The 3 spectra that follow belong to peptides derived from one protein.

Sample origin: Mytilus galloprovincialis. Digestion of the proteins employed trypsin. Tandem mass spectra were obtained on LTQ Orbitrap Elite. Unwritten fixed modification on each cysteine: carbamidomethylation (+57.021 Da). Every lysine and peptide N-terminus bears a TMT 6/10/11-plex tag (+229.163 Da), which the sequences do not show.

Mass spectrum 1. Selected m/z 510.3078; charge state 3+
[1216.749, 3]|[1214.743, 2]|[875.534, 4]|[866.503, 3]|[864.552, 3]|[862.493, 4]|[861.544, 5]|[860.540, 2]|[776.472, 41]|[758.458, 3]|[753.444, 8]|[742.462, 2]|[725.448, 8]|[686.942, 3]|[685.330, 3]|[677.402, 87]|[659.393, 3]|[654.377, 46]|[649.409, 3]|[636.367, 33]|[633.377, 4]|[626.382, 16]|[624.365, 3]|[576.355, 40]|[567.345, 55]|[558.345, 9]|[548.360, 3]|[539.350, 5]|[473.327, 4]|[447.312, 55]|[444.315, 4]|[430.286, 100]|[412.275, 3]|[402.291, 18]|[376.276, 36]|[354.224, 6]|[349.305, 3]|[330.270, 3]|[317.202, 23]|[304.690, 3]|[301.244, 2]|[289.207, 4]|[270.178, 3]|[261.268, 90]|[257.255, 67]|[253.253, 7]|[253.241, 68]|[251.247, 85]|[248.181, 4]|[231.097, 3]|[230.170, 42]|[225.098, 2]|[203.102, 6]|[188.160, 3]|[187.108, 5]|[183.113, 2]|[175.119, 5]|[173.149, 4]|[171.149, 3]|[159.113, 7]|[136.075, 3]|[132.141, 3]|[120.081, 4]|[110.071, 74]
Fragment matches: [(376.276, "y1"), (447.312, "y2"), (576.355, "y3"), (677.402, "y4"), (776.472, "y5"), (875.534, "y6"), (317.202, "b1"), (430.286, "b2"), (567.345, "b3"), (654.377, "b4"), (753.444, "b5"), (558.345, "y3-H2O"), (659.393, "y4-H2O"), (758.458, "y5-H2O"), (412.275, "b2-H2O"), (636.367, "b4-H2O"), (289.207, "a1"), (402.291, "a2"), (539.350, "a3"), (626.382, "a4"), (725.448, "a5"), (159.113, "internal-SV-CO"), (187.108, "internal-SV"), (203.102, "internal-TE-CO"), (225.098, "internal-HS"), (231.097, "internal-TE"), (110.071, "imm H"), (230.170, "intact tag")]
Hits:
#1 SIHSVVTEAK	very high, 99%

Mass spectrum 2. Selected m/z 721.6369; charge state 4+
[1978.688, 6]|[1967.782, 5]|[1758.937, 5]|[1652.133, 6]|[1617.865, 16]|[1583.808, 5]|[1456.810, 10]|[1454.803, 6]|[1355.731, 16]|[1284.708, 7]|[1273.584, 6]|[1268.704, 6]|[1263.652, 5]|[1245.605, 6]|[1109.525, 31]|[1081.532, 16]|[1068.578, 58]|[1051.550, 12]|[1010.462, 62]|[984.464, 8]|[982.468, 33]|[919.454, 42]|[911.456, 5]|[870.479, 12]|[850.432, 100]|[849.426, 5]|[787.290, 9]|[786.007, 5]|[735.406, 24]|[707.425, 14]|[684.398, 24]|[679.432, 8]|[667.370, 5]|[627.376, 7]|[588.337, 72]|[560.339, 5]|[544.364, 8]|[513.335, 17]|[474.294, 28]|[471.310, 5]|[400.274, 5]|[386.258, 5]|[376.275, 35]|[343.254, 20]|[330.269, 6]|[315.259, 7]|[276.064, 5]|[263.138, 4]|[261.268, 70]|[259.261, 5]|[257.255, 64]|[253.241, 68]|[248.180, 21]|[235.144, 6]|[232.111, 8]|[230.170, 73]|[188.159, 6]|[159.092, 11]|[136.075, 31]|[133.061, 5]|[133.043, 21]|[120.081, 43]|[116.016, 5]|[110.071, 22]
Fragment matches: [(376.275, "y1"), (513.335, "y2"), (627.376, "y3"), (684.398, "y4"), (870.479, "y5"), (1068.578, "y7"), (343.254, "b1"), (474.294, "b2"), (588.337, "b3"), (735.406, "b4"), (850.432, "b5"), (1010.462, "b6"), (1109.525, "b7"), (667.370, "y4-NH3"), (1051.550, "y7-NH3"), (315.259, "a1"), (560.339, "a3"), (982.468, "a6"), (1081.532, "a7"), (235.144, "internal-VY-CO"), (263.138, "internal-VY"), (276.064, "internal-DC"), (544.364, "internal-VSK"), (707.425, "internal-YVSK"), (110.071, "imm H"), (120.081, "imm F"), (133.043, "imm C(cam)"), (136.075, "imm Y"), (159.092, "imm W"), (230.170, "intact tag")]
Hits:
#1 LMNFDCVYVSKPTWGNHK	very high, 99%

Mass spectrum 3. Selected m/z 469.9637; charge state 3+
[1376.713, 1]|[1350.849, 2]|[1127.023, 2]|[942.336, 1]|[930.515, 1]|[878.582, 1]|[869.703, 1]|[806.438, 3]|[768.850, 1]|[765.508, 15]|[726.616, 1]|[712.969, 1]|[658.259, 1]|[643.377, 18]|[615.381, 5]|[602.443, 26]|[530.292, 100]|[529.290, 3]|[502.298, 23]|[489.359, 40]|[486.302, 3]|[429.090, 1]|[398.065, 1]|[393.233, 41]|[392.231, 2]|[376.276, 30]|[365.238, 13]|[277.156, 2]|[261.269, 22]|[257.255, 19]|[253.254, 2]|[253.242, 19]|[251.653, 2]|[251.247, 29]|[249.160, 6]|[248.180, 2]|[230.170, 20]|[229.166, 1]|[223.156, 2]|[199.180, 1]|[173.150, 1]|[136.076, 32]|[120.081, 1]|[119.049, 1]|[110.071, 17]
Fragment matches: [(376.276, "y1"), (489.359, "y2"), (602.443, "y3"), (765.508, "y4"), (878.582, "y5"), (393.233, "b1"), (530.292, "b2"), (643.377, "b3"), (806.438, "b4"), (365.238, "a1"), (502.298, "a2"), (615.381, "a3"), (249.160, "internal-IY-CO"), (277.156, "internal-IY"), (110.071, "imm H"), (136.076, "imm Y"), (230.170, "intact tag")]
Hits:
#1 YHIYLLK	very high, 99%

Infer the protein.
aspartate transaminase (MGAL_10B042773, A0A8B6GLQ5).

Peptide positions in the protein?
LMNFDCVYVSKPTWGNHK (121-138), YHIYLLK (371-377), SIHSVVTEAK (398-407).

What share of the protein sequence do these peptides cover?
Sequence coverage: 35/408 residues, 9%.